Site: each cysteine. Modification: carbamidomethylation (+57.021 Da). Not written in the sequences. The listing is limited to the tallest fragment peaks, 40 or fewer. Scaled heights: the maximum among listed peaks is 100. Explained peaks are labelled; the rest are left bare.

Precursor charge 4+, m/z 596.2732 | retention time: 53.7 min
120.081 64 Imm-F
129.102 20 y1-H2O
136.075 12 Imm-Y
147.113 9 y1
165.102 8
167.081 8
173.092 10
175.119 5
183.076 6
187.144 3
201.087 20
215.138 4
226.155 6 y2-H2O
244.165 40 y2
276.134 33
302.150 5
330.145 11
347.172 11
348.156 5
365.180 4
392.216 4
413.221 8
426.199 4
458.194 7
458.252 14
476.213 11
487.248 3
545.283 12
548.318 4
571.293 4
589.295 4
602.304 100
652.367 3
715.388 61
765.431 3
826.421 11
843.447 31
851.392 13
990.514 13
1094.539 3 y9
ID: QMYGKGEMDTFPTFKFDDPK
Conf.: toss-up, 60%
Lower-ranked matches: none

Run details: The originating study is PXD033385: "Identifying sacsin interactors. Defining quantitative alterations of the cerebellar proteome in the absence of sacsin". The study's record names Homo sapiens and Mus musculus. The sample: strain: C57BL/6; material: cerebellum; genotype: wild type; extract: whole tissue lysate (8 M urea); method: Orbitrap Exploris 480. The peptides come from proteins digested with trypsin. Spectra were acquired by HCD fragmentation.